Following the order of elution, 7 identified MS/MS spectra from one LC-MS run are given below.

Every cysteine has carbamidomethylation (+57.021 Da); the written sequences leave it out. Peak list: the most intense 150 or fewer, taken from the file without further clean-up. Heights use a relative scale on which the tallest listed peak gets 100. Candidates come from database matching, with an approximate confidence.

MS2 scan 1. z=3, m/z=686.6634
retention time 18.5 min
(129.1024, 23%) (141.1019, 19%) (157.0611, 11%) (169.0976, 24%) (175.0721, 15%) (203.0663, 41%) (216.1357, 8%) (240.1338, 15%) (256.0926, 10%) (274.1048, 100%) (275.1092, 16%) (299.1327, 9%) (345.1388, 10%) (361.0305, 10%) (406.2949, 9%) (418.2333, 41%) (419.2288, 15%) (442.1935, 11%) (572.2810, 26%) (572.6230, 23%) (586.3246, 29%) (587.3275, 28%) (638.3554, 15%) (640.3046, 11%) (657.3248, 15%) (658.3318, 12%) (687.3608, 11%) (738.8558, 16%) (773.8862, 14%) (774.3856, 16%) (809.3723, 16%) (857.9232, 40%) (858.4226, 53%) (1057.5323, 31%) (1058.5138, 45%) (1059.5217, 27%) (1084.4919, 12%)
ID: SDAAPAASDSKPSSAEPAPSSK (fairly confident)
Share of listed intensity explained: 48%; Bonds covered: 7 of 21; Taxon: Mus musculus; Residues whose order the peaks leave open: S1-D2, A6-K11, P12-E16, P17-A18, P19-K22
Peak identities:
418.23 y4
586.32 y6
1057.53 y11
203.07 b2
274.10 b3
345.14 b4
442.19 b5
129.10 y1-H2O
216.14 y2-H2O
256.09 b3-H2O
175.07 a2
141.10 int. AP-CO
169.10 int. AP
240.13 int. AAP
275.11 b3 isotope

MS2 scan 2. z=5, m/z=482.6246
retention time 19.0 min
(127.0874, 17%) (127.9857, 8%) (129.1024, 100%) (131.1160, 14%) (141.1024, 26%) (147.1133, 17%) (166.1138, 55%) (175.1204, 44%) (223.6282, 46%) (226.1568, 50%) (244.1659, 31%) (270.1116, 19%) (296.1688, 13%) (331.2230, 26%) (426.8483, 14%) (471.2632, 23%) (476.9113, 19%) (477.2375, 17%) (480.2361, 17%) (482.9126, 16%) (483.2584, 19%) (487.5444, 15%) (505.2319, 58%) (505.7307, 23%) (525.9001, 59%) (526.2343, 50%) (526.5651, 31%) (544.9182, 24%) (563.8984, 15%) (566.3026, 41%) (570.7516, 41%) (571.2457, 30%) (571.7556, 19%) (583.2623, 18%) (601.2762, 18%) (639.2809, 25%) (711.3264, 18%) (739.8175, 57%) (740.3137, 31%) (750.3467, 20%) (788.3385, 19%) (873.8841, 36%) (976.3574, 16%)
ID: APKPDGPGGGPGGSHMGGNYGDDRR (fairly confident)
Share of listed intensity explained: 62%; Bonds covered: 11 of 24; Residues whose order the peaks leave open: A1-G6, G12-S14, G17-D22
Peak identities:
175.12 y1
331.22 y2
166.11 y2++
223.63 y3++
505.23 y9++
570.75 y10++
639.28 y11++
739.82 y14++
788.34 y15++
525.90 y15+++
544.92 y16+++
873.88 y18++
566.30 b6
601.28 y5-NH3
141.10 a2
226.16 int. PK
270.11 int. PDG
505.73 y9++ isotope
526.23 y15+++ isotope
526.57 y15+++ 2nd isotope
740.31 y14++ isotope

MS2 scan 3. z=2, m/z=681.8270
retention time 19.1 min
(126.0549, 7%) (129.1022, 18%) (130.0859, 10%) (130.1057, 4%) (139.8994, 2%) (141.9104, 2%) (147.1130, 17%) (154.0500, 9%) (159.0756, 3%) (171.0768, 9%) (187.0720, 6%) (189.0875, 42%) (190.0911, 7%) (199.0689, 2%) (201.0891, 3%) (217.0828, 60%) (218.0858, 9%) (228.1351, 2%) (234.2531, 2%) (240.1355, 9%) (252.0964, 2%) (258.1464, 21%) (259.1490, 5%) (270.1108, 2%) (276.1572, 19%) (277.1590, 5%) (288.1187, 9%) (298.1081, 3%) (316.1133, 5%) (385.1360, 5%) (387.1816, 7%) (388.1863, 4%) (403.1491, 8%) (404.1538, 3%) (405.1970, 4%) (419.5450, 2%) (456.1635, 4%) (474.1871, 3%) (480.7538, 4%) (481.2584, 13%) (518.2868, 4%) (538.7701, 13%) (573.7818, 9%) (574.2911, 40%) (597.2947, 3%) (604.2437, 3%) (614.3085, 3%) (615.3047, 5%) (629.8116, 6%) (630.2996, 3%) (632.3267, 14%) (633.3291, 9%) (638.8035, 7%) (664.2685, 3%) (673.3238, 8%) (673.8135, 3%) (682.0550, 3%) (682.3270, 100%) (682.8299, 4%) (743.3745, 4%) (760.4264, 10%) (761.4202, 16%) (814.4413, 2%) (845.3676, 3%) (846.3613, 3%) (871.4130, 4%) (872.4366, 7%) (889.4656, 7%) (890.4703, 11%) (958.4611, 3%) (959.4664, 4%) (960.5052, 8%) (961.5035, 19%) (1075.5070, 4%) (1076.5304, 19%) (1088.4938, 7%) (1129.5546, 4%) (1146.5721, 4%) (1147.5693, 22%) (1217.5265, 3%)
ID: SEADAEKNLEEK (confident)
Share of listed intensity explained: 52%; Bonds covered: 10 of 11; Taxon: Mus musculus; Residues whose order the peaks leave open: S1-E2
Peak identities:
147.11 y1
276.16 y2
405.20 y3
518.29 y4
632.33 y5
760.43 y6
889.47 y7
960.51 y8
480.75 y8++
1146.57 y10
573.78 y10++
217.08 b2
288.12 b3
403.15 b4
474.19 b5
845.37 b8
958.46 b9
129.10 y1-H2O
130.09 y1-NH3
258.15 y2-H2O
387.18 y3-H2O
614.31 y5-H2O
615.30 y5-NH3
872.44 y7-NH3
1129.55 y10-NH3
199.07 b2-H2O
270.11 b3-H2O
385.14 b4-H2O
456.16 b5-H2O
189.09 a2
673.32 p-NH3++
159.08 int. AD-CO
187.07 int. AD
201.09 int. EA
228.14 int. NL
316.11 int. EAD
130.11 y1-H2O isotope
190.09 a2 isotope
218.09 b2 isotope
259.15 y2-H2O isotope
277.16 y2 isotope
404.15 b4 isotope
633.33 y5 isotope
959.47 b9 isotope

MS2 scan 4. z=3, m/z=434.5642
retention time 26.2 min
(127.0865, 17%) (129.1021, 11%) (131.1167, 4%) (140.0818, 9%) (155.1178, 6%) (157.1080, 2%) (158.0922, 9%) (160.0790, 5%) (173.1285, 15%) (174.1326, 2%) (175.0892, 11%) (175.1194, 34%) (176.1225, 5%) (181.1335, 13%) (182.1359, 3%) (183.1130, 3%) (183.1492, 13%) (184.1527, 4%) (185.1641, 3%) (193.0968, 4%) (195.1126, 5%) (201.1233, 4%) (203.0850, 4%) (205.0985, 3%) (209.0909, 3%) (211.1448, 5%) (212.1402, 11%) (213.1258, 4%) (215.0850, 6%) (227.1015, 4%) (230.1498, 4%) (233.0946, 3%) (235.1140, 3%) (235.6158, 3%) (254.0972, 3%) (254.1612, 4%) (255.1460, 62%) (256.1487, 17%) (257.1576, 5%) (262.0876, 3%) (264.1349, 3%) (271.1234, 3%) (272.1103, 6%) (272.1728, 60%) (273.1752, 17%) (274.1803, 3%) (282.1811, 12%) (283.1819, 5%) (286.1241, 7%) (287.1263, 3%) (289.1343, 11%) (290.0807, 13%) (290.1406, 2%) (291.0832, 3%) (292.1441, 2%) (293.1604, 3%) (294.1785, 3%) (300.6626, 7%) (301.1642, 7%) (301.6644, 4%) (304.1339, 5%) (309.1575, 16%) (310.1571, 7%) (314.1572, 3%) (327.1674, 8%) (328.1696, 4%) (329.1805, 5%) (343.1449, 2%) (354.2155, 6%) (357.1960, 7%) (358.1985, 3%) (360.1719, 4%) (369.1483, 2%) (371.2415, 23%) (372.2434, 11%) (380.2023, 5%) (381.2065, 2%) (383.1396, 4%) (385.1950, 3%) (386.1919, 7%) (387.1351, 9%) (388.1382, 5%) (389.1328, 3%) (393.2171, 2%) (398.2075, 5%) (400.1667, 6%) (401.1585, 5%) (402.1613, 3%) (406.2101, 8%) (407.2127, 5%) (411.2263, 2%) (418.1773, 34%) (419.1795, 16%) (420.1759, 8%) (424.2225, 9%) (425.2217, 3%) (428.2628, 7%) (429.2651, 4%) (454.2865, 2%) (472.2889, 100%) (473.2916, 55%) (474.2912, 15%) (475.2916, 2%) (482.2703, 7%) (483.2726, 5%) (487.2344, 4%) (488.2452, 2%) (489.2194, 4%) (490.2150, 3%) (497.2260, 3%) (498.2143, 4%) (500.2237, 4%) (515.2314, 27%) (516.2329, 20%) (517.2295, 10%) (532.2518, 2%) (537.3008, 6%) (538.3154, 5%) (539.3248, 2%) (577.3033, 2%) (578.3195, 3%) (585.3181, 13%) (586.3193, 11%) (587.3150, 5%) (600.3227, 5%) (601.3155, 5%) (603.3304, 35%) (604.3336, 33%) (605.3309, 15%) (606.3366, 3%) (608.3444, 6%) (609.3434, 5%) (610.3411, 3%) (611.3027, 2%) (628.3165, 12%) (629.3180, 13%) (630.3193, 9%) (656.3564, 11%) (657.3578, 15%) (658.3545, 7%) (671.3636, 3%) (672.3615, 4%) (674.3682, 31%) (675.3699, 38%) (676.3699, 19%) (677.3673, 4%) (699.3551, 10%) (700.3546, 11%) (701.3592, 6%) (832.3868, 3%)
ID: KCEPIAMTVPR (confident)
Share of listed intensity explained: 58%; Bonds covered: 9 of 10; Taxon: Mus musculus; Residues whose order the peaks leave open: K1-C2
Peak identities:
175.12 y1
272.17 y2
371.24 y3
472.29 y4
603.33 y5
674.37 y6
289.13 b2
418.18 b3
515.23 b4
628.32 b5
699.36 b6
157.11 y1-H2O
158.09 y1-NH3
254.16 y2-H2O
255.15 y2-NH3
354.22 y3-NH3
585.32 y5-H2O
293.16 y5-H2O++
656.36 y6-H2O
271.12 b2-H2O
272.11 b2-NH3
400.17 b3-H2O
487.23 a4
600.32 a5
173.13 int. TV-CO
175.09 int. AM-CO
183.11 int. TV-H2O
183.15 int. PI-CO
201.12 int. TV
203.09 int. AM
209.09 int. EP-H2O
211.14 int. PI
215.09 int. MT-H2O
227.10 int. EP
233.09 int. MT
262.09 int. CE-CO
282.18 int. PIA
286.12 int. AMT-H2O
290.08 int. CE
304.13 int. AMT
387.14 int. CEP
411.23 int. EPIA
174.13 int. TV-CO isotope
176.12 y1 isotope
184.15 int. PI-CO isotope
256.15 y2-NH3 isotope
273.18 y2 isotope
274.18 y2 2nd isotope
283.18 int. PIA isotope
287.13 int. AMT-H2O isotope
290.14 b2 isotope
291.08 int. CE isotope
372.24 y3 isotope
388.14 int. CEP isotope
419.18 b3 isotope
473.29 y4 isotope
474.29 y4 2nd isotope
475.29 y4 3rd isotope

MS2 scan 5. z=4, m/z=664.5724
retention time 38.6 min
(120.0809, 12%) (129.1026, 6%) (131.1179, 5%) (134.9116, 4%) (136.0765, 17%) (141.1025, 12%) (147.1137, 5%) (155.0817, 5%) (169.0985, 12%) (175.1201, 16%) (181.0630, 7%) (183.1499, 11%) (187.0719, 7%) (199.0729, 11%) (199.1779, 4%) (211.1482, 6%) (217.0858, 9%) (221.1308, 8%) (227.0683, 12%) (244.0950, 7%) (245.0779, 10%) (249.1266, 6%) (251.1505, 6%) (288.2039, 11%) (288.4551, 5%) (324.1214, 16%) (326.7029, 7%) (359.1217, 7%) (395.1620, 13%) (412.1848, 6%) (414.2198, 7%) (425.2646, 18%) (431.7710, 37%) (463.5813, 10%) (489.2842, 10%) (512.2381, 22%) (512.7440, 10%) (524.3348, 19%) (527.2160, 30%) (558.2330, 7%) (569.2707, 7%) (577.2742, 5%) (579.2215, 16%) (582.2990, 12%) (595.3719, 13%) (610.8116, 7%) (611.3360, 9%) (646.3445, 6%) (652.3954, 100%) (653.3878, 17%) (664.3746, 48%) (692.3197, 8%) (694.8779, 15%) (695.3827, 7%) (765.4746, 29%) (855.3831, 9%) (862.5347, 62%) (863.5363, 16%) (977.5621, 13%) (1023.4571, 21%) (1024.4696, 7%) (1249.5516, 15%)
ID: EDPAYLHYYDPAGGEDPLGAVHLR (confident)
Share of listed intensity explained: 67%; Bonds covered: 12 of 23; Taxon: Mus musculus; Residues whose order the peaks leave open: E1-D2, P3-D10, A12-E15
Peak identities:
175.12 y1
288.20 y2
425.26 y3
524.33 y4
595.37 y5
652.40 y6
326.70 y6++
765.47 y7
862.53 y8
431.77 y8++
977.56 y9
489.28 y9++
646.34 y13++
694.88 y14++
463.58 y14+++
245.08 b2
227.07 b2-H2O
324.12 b3-H2O
395.16 b4-H2O
558.23 b5-H2O
217.09 a2
141.10 int. PA-CO
169.10 int. PA
187.07 int. GE
244.10 int. GGE
251.15 int. LH
359.12 int. GGED
412.18 int. PAGGE
414.22 int. YLH
527.22 int. PAGGED
579.22 int. HYYD
136.08 imm Y
695.38 y14++ isotope
863.54 y8 isotope

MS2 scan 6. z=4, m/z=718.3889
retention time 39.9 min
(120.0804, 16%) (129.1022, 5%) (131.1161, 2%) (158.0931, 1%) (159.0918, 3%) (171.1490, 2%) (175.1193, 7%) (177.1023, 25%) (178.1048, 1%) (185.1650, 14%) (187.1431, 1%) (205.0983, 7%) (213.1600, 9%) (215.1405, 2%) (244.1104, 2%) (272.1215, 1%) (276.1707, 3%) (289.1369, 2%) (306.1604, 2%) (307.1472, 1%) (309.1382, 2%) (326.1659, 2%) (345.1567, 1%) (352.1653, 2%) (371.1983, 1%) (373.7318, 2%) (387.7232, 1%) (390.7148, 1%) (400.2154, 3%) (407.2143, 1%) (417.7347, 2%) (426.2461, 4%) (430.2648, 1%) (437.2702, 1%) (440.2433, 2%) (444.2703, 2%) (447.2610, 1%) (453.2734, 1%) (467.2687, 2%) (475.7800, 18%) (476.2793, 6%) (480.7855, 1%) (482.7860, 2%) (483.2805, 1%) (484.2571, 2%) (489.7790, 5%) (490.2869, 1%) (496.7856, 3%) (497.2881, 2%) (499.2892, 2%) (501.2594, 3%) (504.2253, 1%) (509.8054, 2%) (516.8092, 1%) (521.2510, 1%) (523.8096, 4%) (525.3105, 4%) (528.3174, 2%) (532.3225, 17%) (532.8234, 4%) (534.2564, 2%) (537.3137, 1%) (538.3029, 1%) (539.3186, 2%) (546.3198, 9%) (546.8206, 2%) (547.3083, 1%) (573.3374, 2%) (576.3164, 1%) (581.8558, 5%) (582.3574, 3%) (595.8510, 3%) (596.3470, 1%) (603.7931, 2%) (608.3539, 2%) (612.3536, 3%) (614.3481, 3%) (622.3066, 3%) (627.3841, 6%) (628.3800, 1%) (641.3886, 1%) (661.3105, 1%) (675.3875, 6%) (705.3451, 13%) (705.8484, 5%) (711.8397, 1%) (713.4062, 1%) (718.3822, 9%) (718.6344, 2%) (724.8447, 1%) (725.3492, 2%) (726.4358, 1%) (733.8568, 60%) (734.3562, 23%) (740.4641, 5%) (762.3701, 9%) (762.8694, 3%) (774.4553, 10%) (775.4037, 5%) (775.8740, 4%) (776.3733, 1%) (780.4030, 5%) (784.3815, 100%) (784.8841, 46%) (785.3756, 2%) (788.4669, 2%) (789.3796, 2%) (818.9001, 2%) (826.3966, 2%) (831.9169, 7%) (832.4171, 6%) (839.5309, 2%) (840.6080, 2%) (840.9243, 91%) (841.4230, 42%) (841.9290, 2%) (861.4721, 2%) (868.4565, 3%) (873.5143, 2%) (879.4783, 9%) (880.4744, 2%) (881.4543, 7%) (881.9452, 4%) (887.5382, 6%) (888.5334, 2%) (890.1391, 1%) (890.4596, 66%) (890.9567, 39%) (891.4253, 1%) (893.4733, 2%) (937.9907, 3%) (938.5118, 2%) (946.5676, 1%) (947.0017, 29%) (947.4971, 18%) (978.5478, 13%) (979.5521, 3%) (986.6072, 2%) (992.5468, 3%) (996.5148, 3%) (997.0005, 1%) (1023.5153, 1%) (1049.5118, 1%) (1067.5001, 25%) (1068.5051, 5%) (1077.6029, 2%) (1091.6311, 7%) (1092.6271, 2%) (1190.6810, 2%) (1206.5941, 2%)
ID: GFFKKGDVVIVLTGWRPGSGFTNTMR (confident)
Share of listed intensity explained: 77%; Bonds covered: 19 of 25; Taxon: Mus musculus; Residues whose order the peaks leave open: G6-D7, W15-R16, P17-S19, G20-F21
Peak identities:
175.12 y1
306.16 y2
407.21 y3
521.25 y4
622.31 y5
826.40 y7
1067.50 y10
534.26 y10++
705.35 y12++
733.86 y13++
784.38 y14++
840.92 y15++
890.46 y16++
947.00 y17++
996.51 y18++
938.51 y25+++
205.10 b2
352.17 b3
608.35 b5
780.40 b7
390.71 b7++
879.48 b8
440.24 b8++
978.55 b9
489.78 b9++
1091.63 b10
546.32 b10++
1190.68 b11
595.85 b11++
158.09 y1-NH3
289.14 y2-NH3
504.23 y4-NH3
1206.59 y11-NH3
603.79 y11-NH3++
724.84 y13-H2O++
725.35 y13-NH3++
775.87 y14-NH3++
831.92 y15-H2O++
881.45 y16-H2O++
881.95 y16-NH3++
937.99 y17-H2O++
861.47 b8-H2O
537.31 b10-H2O++
177.10 a2
185.17 int. VI-CO
213.16 int. VI
215.14 int. LT
244.11 int. GW
276.17 int. FK
345.16 int. TGW
501.26 int. TGWR
120.08 imm F
159.09 imm W
178.10 a2 isotope
546.82 b10++ isotope
596.35 b11++ isotope
705.85 y12++ isotope
734.36 y13++ isotope
776.37 y14-NH3++ isotope
784.88 y14++ isotope
832.42 y15-H2O++ isotope
841.42 y15++ isotope
841.93 y15++ 2nd isotope
880.47 b8 isotope
890.96 y16++ isotope
947.50 y17++ isotope
979.55 b9 isotope
1068.51 y10 isotope
1092.63 b10 isotope

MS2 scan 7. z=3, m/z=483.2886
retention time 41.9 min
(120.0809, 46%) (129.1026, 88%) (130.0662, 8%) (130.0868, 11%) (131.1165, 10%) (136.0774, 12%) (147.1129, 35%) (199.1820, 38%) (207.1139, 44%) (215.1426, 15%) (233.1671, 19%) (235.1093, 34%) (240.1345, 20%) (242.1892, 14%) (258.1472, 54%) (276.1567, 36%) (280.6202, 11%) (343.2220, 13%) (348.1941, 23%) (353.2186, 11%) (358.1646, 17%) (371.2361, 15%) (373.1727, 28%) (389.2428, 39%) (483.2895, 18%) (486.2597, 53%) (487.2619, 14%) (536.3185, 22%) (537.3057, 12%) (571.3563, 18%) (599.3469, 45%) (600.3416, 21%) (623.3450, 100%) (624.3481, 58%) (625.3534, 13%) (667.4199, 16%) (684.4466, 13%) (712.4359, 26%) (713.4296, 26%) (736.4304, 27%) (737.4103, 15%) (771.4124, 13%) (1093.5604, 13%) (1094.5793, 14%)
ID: ILKEDILSFLEK (confident)
Share of listed intensity explained: 78%; Bonds covered: 8 of 11; Taxon: Mus musculus; Residues whose order the peaks leave open: I1-K3, E4-D5
Peak identities:
147.11 y1
276.16 y2
389.24 y3
536.32 y4
623.35 y5
736.43 y6
1093.56 y9
599.35 b5
712.44 b6
129.10 y1-H2O
130.09 y1-NH3
258.15 y2-H2O
130.07 y2-NH3++
371.24 y3-H2O
199.18 a2
483.29 p+++
207.11 int. SF-CO
235.11 int. SF
242.19 int. LK
348.19 int. LSF
358.16 int. EDI
373.17 int. KED
486.26 int. LKED
120.08 imm F
487.26 int. LKED isotope
624.35 y5 isotope
625.35 y5 2nd isotope

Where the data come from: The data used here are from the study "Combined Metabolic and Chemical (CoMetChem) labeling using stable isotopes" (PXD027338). This one is from Mus musculus. Sample conditions: strain: RAW 264.7; material: histones from macrophage cell nuclei; extract: acid extraction, chemical acetylation with 13C4,D6-acetic anhydride, tryptic digest; method: nano-LC-MS/MS, Orbitrap, DDA with inclusion list. Digestion protease: trypsin. Fragmentation mode: HCD.